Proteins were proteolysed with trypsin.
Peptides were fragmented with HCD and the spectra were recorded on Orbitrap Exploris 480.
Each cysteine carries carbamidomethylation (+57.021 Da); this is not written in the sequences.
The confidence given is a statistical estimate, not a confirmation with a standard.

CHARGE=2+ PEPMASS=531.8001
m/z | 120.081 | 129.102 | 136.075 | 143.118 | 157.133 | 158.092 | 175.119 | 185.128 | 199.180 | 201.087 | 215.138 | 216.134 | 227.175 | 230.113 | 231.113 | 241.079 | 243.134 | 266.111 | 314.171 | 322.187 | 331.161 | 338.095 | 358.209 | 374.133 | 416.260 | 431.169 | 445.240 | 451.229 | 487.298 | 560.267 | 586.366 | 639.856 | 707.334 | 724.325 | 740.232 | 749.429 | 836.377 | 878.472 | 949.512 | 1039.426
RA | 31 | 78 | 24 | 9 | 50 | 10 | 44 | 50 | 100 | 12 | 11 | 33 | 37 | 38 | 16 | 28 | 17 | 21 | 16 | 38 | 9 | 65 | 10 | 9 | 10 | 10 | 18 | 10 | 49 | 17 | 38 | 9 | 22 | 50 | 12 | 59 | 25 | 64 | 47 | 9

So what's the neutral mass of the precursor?
The neutral mass is 1061.586 Da, from (m/z − 1.00728) × 2.

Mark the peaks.
175.12  y1+
416.26  y3+
487.30  y4+
586.37  y5+
749.43  y6+
878.47  y7+
949.51  y8+
185.13  b2+
314.17  b3+
158.09  y1-NH3+
157.13  a2+
136.08  Y immonium

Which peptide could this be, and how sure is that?
IAEYVAQLR (very high)